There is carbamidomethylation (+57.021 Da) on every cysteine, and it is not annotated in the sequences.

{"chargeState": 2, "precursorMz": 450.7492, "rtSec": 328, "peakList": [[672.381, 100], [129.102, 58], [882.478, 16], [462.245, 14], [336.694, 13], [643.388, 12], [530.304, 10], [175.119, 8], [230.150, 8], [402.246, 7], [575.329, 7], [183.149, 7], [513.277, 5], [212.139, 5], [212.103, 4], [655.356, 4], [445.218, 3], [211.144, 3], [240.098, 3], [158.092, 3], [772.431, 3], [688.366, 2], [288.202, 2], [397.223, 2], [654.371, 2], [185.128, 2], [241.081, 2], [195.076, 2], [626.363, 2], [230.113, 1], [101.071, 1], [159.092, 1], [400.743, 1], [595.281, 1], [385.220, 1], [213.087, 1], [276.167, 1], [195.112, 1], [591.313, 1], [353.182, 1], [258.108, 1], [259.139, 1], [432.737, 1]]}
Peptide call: QELQNLR [0.99]
Modifications: none
Formula: C37H65N13O13
Cleavages seen: 6 of 6
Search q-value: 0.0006
Order taken from the database: none
Identified fragments:
m/z 643.388: y5
m/z 530.304: y4
m/z 175.119: y1
m/z 402.246: y3
m/z 513.277: y4-17
m/z 240.098: b2-18
m/z 158.092: y1-17
m/z 772.431: y6
m/z 288.202: y2
m/z 241.081: b2-17
m/z 626.363: y5-17
m/z 230.113: a2
m/z 101.071: a1
m/z 595.281: b5-18
m/z 385.220: y3-17
m/z 353.182: b3-18
m/z 258.108: b2

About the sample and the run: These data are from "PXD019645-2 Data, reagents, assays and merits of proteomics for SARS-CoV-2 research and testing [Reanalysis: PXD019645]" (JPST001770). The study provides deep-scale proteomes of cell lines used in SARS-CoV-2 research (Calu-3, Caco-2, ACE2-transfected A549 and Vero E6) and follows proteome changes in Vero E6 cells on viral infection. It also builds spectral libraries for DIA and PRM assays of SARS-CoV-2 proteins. Digestion protease: trypsin. The spectra were recorded on Orbitrap Fusion Lumos.